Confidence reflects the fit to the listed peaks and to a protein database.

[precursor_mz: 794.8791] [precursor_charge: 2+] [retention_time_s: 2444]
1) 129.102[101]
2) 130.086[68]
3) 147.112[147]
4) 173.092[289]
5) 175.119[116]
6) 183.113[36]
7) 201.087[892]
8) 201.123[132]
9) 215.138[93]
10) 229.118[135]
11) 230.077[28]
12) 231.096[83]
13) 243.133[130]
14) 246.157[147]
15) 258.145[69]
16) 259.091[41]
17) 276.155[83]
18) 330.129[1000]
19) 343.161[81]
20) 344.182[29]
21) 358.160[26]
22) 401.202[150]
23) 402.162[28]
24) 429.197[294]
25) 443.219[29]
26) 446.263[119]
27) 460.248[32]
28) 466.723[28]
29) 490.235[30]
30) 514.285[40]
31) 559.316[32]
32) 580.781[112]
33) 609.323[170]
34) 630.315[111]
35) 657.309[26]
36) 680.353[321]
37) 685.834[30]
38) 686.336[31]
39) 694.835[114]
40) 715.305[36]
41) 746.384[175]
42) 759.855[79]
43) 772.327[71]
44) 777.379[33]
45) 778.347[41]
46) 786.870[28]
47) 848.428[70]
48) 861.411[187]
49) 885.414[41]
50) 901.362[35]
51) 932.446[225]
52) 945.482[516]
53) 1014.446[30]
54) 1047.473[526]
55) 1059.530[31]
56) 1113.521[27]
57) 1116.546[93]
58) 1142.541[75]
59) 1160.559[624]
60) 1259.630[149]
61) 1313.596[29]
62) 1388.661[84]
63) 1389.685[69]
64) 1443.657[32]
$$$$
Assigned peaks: 330.129 = b3, 201.087 = b2, 1160.559 = y10, 1047.473 = y9, 429.197 = b4, 173.092 = a2, 932.446 = y8, 861.411 = y7, 746.384 = y6, 609.323 = y5, 401.202 = a4, 1259.630 = y11, 147.112 = y1, 229.118 = EV internal, 201.123 = EV-CO internal, 446.263 = y4, 694.835 = y12^2+, 580.781 = y10^2+, 630.315 = y11^2+, 129.102 = y1-H2O, 1388.661 = y12, 231.096 = EE-CO internal, 276.155 = y2, 1142.541 = y10-H2O, 258.145 = y2-H2O, 130.086 = y1-NH3, 259.091 = EE internal, 686.336 = y12-H2O^2+ isotope, 685.834 = y12-H2O^2+, 1313.596 = b12, 466.723 = y8^2+, 358.160 = EEV internal, 657.309 = b6
ID: AEEVLDADHYGLEK
Est. probability: 99%
Other contenders: none
Formula: C69H105N17O26 | Precursor mass error: +1.2 ppm | Intensity explained: 72% | Bonds covered: 11 of 13 | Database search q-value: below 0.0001 | From protein: Lon protease (lon, A1B832) | Protein positions: 314-327 | Taxon: Paracoccus denitrificans | Neutral mass: 1587.744 Da | Stretches of unproven order: A1-E2, G11-L12
Probably co-isolated: IETEGNPTGMVVDAR/2 at m/z 794.88, with 175.119 = y1, 243.133 = b2, 246.157 = y2, 344.182 = b3, 460.248 = y4, 559.316 = y5, 848.428 = y8, 945.482 = y9, 1059.530 = y10, 1116.546 = y11

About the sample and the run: Taxonomy: Paracoccus denitrificans SD1. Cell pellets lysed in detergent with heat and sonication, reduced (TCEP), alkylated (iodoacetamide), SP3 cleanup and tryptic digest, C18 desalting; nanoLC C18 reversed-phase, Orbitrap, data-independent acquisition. enzyme=trypsin. MS2 spectra: HCD, acquired on Orbitrap Exploris 480.